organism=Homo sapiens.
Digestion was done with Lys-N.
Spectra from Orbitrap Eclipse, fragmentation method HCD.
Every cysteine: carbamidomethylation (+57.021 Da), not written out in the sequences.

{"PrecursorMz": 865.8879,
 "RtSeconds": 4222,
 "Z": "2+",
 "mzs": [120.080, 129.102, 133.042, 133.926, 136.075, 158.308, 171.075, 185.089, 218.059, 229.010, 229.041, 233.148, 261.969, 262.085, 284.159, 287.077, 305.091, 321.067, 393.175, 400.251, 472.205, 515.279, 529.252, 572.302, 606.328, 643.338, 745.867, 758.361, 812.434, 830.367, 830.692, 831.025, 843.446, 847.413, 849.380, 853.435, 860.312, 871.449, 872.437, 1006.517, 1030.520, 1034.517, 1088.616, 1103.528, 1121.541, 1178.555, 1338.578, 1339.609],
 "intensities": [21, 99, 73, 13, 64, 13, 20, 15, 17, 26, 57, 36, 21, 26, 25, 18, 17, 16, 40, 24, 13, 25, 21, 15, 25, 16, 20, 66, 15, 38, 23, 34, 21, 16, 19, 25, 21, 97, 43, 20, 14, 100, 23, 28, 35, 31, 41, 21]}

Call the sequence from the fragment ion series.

The uncharged mass of the precursor at m/z 865.8879 (2+) is 1729.761 Da.

y series read C-terminus first; origin at water plus a proton (19.018):
y2 233.148: +214.130 = a gap that fits L/I + T (order open)
y3 393.175: +160.027 = C(+57.02)
y? 860.312: +467.137 = residues left unassigned
From the last y ion to the intact peptide (MH+): 870.46 = residues left unassigned

For the b series, read from the N-terminus and start from a proton (1.007):
b? 400.251: +399.244 = residues left unassigned
b? 515.279: +115.028 = tentatively D
b? 572.302: +57.023 = G
b? 643.338: +71.036 = A
b? 758.361: +115.023 = D
b? 871.449: +113.088 = L/I
b? 1034.517: +163.068 = Y
b? 1121.541: +87.024 = S
b? 1178.555: +57.014 = G
b? 1338.578: +160.023 = C(+57.02)
Delta mass, final b ion to full peptide (MH+ minus water): 374.18 = residues left unassigned

Sequence with mass gaps: (399.244 Da)(115.028 Da)GADLYSGCC(214.130 Da). I and L are not distinguished.

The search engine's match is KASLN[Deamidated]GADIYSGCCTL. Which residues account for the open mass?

The gap of 399.244 is KASL, calculated 399.248.
The gap of 115.028 is N[Deamidated], calculated 115.027.
The gap of 214.130 is TL, calculated 214.132.
Total: 1729.765 Da calculated, 1729.761 Da from the precursor.

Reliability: 0.98
Annotation:
- y2, 233.148
- y3, 393.175
- y7, 860.312
- b4, 400.251
- b5, 515.279
- b6, 572.302
- b7, 643.338
- b8, 758.361
- b9, 871.449
- b10, 1034.517
- b11, 1121.541
- b12, 1178.555
- b13, 1338.578
- b9-H2O, 853.435
- b11-H2O, 1103.528
- a9, 843.446
- a10, 1006.517
- int(GC), 218.059
- int(CT), 262.085
- int(SGC-H2O), 287.077
- int(SGC), 305.091
- int(CC), 321.067
- imm(C(cam)), 133.042
- imm(Y), 136.075